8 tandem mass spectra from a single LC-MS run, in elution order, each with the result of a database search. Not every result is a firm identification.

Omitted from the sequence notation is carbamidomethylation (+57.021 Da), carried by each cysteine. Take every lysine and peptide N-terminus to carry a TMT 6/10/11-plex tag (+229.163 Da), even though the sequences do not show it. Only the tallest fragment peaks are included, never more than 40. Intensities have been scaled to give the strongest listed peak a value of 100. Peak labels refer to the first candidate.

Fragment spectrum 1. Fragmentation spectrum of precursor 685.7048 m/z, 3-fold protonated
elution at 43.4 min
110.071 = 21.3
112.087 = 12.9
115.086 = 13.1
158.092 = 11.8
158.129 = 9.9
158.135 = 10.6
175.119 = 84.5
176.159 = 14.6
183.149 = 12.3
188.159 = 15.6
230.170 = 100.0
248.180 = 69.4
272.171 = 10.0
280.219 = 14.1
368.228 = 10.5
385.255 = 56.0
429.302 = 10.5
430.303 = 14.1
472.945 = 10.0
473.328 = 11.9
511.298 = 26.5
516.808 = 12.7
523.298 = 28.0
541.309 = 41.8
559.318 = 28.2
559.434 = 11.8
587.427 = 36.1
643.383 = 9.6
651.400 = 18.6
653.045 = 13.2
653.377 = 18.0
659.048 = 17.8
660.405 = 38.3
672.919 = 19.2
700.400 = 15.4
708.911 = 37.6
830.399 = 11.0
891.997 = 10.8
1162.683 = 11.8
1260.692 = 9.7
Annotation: 175.12 (y_1 +R) | 385.26 (y_3 +PI) | 587.43 (b_1 +K) | 516.81 (b_6++) | 651.40 (b_8++ +LR) | 708.91 (b_9++ +N[+0.9840]) | 158.09 (y_1-NH3) | 368.23 (y_3-NH3) | 541.31 (y_5-H3PO4) | 700.40 (b_9-NH3++) | 559.43 (a_1) | 653.05 (parent-H3PO4+++) | 112.09 (imm R-NH3) | 230.17 (tag ion) | 653.38 (parent-H3PO4+++ M+1)
Likeliest peptide: KPSSSSLRN[+0.9840]S[+79.9663]SPIR
ID confidence: leaning, 80%
Alternatives: KPSSSSLRNSS[+79.9663]PIR as its M+1 isotope [doubtful, 5%]; something else [doubtful, 15%]

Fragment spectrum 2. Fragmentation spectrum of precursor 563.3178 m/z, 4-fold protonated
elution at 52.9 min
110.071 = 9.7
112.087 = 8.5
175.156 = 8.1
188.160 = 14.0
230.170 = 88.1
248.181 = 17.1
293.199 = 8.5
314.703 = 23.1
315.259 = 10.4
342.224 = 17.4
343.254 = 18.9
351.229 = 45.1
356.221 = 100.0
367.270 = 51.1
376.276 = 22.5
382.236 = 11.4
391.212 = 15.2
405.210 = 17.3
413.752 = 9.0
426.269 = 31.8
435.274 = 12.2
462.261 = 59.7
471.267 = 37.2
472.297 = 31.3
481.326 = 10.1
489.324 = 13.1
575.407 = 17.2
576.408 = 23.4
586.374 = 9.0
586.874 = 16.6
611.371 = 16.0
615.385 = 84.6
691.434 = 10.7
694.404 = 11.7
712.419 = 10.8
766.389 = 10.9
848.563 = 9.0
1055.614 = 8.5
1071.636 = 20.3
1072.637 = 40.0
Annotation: 376.28 (y_1 +K) | 367.27 (y_2++ +K) | 848.56 (y_3 +D) | 481.33 (y_4++ +I) | 586.87 (y_6++ +PN) | 615.39 (y_7++ +G) | 343.25 (b_1 +L) | 472.30 (b_2 +E) | 314.70 (b_3++ +R) | 405.21 (b_4++ +T[+79.9663]) | 712.42 (y_9-H2O++) | 611.37 (b_3-NH3) | 356.22 (b_4-H3PO4++) | 462.26 (b_6-H3PO4++) | 315.26 (a_1) | 586.37 (internal-IDK) | 112.09 (imm R-NH3) | 230.17 (tag ion)
Likeliest peptide: LERT[+79.9663]PN[+0.9840]GPNIDKK
ID confidence: fairly confident, 90%
PTMs: phosphorylation on T4 and deamidation on N6

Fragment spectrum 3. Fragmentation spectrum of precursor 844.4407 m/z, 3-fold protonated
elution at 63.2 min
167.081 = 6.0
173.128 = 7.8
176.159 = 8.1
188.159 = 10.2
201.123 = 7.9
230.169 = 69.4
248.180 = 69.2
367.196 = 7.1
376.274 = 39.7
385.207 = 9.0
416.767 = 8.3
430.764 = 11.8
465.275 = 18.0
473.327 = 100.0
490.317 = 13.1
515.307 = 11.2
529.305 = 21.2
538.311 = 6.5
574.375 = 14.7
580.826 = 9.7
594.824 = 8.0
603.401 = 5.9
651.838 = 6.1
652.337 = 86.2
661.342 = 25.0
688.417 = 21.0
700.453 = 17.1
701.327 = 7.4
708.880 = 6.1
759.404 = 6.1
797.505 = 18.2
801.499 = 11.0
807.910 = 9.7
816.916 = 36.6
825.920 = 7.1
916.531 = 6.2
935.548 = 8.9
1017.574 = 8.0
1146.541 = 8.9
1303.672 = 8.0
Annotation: 376.27 (y_1 +K) | 473.33 (y_2 +P) | 574.38 (y_3 +T) | 688.42 (y_4 +N) | 801.50 (y_5 +I) | 916.53 (y_6 +D) | 1017.57 (y_7 +T) | 430.76 (b_4++) | 701.33 (b_8++) | 465.28 (b_5-H3PO4++) | 529.31 (b_6-H3PO4++) | 594.82 (b_7-H3PO4++) | 1303.67 (b_8-H3PO4) | 652.34 (b_8-H3PO4++) | 708.88 (b_9-H3PO4++) | 759.40 (b_10-H3PO4++) | 816.92 (b_11-H3PO4++) | 230.17 (tag ion)
Likeliest peptide: GKSES[+79.9663]QMDITDINTPK
ID confidence: fairly confident, 95%
PTMs: phosphorylation on S5

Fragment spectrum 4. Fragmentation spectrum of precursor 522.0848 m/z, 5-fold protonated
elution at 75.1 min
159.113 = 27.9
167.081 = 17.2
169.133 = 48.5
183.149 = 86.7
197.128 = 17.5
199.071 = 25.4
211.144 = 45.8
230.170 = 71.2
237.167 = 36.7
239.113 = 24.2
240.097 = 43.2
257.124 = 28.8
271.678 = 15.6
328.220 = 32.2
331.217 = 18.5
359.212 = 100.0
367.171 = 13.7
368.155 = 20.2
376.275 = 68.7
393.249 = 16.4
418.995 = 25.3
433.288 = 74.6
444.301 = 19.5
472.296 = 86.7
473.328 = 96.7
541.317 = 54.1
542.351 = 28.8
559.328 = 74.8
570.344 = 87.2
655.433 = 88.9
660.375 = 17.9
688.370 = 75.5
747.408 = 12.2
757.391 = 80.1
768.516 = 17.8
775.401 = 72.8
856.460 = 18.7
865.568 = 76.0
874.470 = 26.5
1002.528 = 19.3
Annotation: 376.28 (y_1 +K) | 473.33 (y_2 +P) | 237.17 (y_2++) | 359.21 (b_1 +E) | 472.30 (b_2 +L) | 559.33 (b_3 +S) | 688.37 (b_4 +E) | 775.40 (b_5 +S) | 874.47 (b_6 +V) | 1002.53 (b_7 +Q) | 542.35 (y_3-H3PO4) | 271.68 (y_3-H3PO4++) | 655.43 (y_4-H3PO4) | 328.22 (y_4-H3PO4++) | 768.52 (y_5-H3PO4) | 865.57 (y_6-H3PO4) | 433.29 (y_6-H3PO4++) | 541.32 (b_3-H2O) | 757.39 (b_5-H2O) | 856.46 (b_6-H2O) | 331.22 (a_1) | 444.30 (a_2) | 660.38 (a_4) | 747.41 (a_5) | 169.13 (internal-PV-CO) | 183.15 (internal-PL-CO) | 197.13 (internal-PV) | 211.14 (internal-PL) | 257.12 (internal-QQ) | 230.17 (tag ion)
Likeliest peptide: ELSESVQQQSTPVPLIS[+79.9663]PK as its M+1 isotope
ID confidence: fairly confident, 95%
PTMs: phosphorylation on S17

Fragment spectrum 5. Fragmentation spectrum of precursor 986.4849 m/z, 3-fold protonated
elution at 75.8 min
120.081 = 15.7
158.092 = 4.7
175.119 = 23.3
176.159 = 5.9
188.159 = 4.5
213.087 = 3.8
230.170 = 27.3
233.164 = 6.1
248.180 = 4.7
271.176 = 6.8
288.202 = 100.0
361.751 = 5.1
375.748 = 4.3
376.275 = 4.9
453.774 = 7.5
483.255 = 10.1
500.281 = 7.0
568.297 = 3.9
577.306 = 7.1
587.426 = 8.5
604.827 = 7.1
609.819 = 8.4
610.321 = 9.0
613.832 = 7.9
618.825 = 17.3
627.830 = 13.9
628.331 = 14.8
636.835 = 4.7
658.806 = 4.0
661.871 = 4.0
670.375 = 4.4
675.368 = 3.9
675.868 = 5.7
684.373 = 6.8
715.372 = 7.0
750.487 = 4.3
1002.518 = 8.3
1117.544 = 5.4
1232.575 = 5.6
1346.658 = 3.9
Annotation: 175.12 (y_1 +R) | 288.20 (y_2 +L) | 500.28 (y_4 +PN[+0.9840]) | 715.37 (y_6 +SQ) | 587.43 (b_1 +K) | 750.49 (b_2 +Y) | 375.75 (b_2++) | 636.84 (b_7++) | 158.09 (y_1-NH3) | 271.18 (y_2-NH3) | 483.26 (y_4-NH3) | 453.77 (b_4-H2O++) | 577.31 (b_6-H2O++) | 627.83 (b_7-H2O++) | 684.37 (b_8-H2O++) | 213.09 (internal-PN[+0.9840]) | 120.08 (imm F) | 230.17 (tag ion) | 628.33 (b_7-H2O++ M+1)
Likeliest peptide: KYSSCSTIFLDDS[+79.9663]TVSQPN[+0.9840]LR
ID confidence: tentative, 50%
Alternatives: something else [tentative, 50%]

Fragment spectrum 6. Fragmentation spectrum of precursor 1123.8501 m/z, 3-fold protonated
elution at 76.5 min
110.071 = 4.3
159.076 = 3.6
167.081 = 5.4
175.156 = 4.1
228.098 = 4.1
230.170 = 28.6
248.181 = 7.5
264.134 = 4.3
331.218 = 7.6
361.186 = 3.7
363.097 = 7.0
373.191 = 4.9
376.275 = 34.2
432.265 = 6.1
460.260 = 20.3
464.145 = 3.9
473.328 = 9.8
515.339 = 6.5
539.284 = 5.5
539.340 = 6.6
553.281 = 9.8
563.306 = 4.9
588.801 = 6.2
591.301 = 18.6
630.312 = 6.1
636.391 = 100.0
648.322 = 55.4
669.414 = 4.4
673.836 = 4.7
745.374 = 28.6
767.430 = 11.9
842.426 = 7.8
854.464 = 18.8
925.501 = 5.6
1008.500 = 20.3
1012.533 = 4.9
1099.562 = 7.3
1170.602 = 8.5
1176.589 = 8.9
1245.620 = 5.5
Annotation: 376.28 (y_1 +K) | 539.34 (y_2 +Y) | 636.39 (y_3 +P) | 767.43 (y_4 +M) | 854.46 (y_5 +S) | 925.50 (y_6 +A) | 1012.53 (y_7 +S) | 1099.56 (y_8 +S) | 1170.60 (y_9 +A) | 331.22 (b_1 +T) | 460.26 (b_2 +E) | 591.30 (b_3 +M) | 648.32 (b_4 +G) | 745.37 (b_5 +P) | 842.43 (b_6 +P) | 630.31 (b_4-H2O) | 1008.50 (b_8-H3PO4) | 432.27 (a_2) | 563.31 (a_3) | 159.08 (internal-AS) | 363.10 (internal-CSD) | 464.15 (internal-TCSD) | 230.17 (tag ion)
Likeliest peptide: TEMGPPPS[+79.9663]P[+15.9949]ASTCSDASSIASSASMPYK as its M+1 isotope
ID confidence: fairly confident, 95%
PTMs: phosphorylation on S8 and oxidation on P9

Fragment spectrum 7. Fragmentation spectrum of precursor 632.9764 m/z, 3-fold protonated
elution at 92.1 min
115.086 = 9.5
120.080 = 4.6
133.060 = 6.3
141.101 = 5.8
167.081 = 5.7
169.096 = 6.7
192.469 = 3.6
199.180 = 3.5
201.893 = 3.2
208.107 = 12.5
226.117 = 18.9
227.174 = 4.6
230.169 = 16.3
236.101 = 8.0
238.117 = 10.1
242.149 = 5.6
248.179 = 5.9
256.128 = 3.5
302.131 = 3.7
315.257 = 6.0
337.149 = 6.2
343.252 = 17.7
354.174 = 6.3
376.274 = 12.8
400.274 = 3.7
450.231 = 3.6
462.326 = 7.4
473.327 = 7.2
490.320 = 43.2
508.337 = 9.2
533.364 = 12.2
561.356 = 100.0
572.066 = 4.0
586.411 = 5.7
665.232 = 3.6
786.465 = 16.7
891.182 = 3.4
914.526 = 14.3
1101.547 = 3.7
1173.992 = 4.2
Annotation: 302.13 (y_3 +PAN[+0.9840]) | 343.25 (b_1 +L) | 490.32 (b_2 +F) | 561.36 (b_3 +A) | 786.47 (b_5 +PQ) | 914.53 (b_6 +Q) | 315.26 (a_1) | 462.33 (a_2) | 533.36 (a_3) | 141.10 (internal-AP-CO) | 169.10 (internal-AP) | 199.18 (internal-IL-CO) | 226.12 (internal-PQ) | 227.17 (internal-IL) | 242.15 (internal-QI) | 354.17 (internal-PQQ) | 120.08 (imm F) | 230.17 (tag ion)
Likeliest peptide: LFAPQQILQCS[+79.9663]PAN[+0.9840]
ID confidence: tentative, 45%
Alternatives: LFAPQQILQCS[+79.9663]PAN as its M+1 isotope [doubtful, 20%]; LFAPQQILQ[+0.9840]CS[+79.9663]PAN [doubtful, 5%]; something else [doubtful, 30%]

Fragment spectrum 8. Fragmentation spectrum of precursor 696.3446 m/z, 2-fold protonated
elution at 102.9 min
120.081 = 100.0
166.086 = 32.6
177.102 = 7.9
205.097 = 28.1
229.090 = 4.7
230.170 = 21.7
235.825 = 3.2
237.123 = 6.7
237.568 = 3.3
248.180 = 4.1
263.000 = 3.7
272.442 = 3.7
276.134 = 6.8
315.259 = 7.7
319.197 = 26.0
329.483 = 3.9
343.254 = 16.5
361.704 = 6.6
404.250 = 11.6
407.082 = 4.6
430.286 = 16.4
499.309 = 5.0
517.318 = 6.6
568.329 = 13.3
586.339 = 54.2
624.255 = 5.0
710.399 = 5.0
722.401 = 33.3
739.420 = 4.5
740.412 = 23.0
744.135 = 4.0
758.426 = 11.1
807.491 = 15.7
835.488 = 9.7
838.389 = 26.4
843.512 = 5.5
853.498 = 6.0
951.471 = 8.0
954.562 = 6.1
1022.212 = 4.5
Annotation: 166.09 (y_1 +F) | 237.12 (y_2 +A) | 343.25 (b_1 +L) | 430.29 (b_2 +S) | 517.32 (b_3 +S) | 838.39 (b_6 +S[+79.9663]PG) | 951.47 (b_7 +L) | 276.13 (y_3-H2O) | 499.31 (b_3-H2O) | 586.34 (b_4-H3PO4) | 740.41 (b_6-H3PO4) | 853.50 (b_7-H3PO4) | 315.26 (a_1) | 177.10 (internal-FG-CO) | 205.10 (internal-FG) | 120.08 (imm F) | 230.17 (tag ion)
Likeliest peptide: LSSS[+79.9663]PGLFGAF
ID confidence: confident, 98%
PTMs: phosphorylation on S4

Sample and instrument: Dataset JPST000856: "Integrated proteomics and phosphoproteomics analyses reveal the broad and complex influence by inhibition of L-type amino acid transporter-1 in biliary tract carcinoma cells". In terms of species, the sample is from Homo sapiens. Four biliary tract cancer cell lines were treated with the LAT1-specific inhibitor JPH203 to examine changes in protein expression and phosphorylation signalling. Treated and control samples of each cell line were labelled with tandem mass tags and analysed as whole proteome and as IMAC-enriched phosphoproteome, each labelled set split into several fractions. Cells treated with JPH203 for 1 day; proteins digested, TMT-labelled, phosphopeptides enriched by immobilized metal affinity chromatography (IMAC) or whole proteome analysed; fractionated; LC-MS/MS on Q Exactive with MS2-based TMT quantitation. Experimental condition: strain: KKU-213; material: biliary tract cancer cells; extract: IMAC phosphopeptide enrichment. The proteins were cleaved with trypsin. Run on Q Exactive.